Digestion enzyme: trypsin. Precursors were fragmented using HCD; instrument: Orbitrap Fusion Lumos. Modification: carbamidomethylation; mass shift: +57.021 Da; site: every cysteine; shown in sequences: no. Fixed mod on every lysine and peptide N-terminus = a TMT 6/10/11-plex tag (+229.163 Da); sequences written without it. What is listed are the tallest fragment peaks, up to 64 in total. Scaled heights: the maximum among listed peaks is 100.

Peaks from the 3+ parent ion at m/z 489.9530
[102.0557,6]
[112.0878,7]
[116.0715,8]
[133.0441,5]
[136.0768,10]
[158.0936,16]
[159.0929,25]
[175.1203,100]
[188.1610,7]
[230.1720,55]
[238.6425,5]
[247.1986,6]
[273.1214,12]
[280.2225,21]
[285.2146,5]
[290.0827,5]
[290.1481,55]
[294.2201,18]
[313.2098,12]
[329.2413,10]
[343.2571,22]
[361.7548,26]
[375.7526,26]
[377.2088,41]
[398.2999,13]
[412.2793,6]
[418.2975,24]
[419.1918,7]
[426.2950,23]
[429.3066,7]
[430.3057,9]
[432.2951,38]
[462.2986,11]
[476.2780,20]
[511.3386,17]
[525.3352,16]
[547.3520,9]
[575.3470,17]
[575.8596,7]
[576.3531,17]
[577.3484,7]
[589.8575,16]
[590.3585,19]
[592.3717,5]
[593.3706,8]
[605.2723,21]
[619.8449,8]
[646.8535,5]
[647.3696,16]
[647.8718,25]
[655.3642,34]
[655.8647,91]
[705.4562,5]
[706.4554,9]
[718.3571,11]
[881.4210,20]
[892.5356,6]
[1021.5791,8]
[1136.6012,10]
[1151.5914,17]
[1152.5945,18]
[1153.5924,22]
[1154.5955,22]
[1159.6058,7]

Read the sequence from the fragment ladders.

Precursor (3+) at m/z 489.9530: neutral mass 1466.837 Da.

y-ion ladder, read starting at the C-terminus, from H2O plus a proton (19.018):
y1 175.1203: +156.1025 = R
y2 290.1481: +115.0278 = D
y3 419.1918: +129.0437 = E
y4 605.2723: +186.0805 = W
y5 718.3571: +113.0848 = L/I
y6 881.4210: +163.0639 = Y
Step from the final y ion to the whole peptide (MH+): 586.42 = K(+229.16) with the terminal +229.16

The match is the peptide KYLWEDR. Its calculated mass is 1466.829 Da. The masses do not tell L from I, so that choice is not read from the ladders.

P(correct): 0.99
Matched peaks:
175.12 → y1
230.17 → whole tag
290.15 → y2
432.30 → b3++
375.75 → b2++
159.09 → W immonium
647.87 → b6++ iso1
605.27 → y4
881.42 → y6
590.36 → b5++ iso1
294.22 → b1++
589.86 → b5++
647.37 → b6++
158.09 → y1-NH3
525.34 → b4++
273.12 → y2-NH3
718.36 → y5
136.08 → Y immonium
419.19 → y3
112.09 → R-NH3 immonium
102.06 → E immonium